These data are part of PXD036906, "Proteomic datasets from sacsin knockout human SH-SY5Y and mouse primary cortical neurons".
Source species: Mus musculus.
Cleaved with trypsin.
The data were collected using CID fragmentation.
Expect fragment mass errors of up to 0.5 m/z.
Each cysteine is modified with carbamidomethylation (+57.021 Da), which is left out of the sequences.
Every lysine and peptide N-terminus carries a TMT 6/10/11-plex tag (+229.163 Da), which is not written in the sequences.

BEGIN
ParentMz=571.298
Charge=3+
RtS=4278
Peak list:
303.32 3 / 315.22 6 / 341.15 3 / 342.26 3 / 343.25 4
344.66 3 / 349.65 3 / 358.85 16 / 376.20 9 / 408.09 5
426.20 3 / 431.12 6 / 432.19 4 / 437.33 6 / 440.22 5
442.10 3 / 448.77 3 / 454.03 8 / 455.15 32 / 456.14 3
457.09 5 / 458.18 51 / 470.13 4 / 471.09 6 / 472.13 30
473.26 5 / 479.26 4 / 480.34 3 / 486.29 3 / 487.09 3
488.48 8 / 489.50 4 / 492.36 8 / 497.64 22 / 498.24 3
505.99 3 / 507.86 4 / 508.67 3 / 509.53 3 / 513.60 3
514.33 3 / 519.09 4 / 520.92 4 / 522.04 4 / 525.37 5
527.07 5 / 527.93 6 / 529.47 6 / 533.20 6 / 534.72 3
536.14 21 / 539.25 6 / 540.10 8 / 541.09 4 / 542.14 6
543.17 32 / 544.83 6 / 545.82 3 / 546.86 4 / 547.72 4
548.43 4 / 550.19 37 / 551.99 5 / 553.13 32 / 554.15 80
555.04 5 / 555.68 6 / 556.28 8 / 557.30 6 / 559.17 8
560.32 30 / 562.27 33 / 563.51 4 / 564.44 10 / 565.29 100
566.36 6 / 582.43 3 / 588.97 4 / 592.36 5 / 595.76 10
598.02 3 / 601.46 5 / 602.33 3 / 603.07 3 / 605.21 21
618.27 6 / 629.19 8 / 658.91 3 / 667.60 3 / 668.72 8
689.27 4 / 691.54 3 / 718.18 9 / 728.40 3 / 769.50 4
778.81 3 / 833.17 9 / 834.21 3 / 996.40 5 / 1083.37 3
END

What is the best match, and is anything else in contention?
#1 VYHSYDLPWFR, 0.95

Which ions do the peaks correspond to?
* 358.85 = b(4)++
* 492.36 = b(2)+
* 497.64 = b(6)++
* 554.15 = b(7)++
* 565.29 = prec-H2O+++
* 605.21 = y(4)+
* 629.19 = b(3)+
* 718.18 = y(5)+
* 833.17 = y(6)+
* 834.21 = y(6)+ isotope
* 996.40 = y(7)+
* 1083.37 = y(8)+

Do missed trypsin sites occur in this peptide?
None present.

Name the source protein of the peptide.
Phosphatidate cytidylyltransferase 1 (Cds1, P98191), residues 133 to 143 (not unique: other genes encoding it, 1).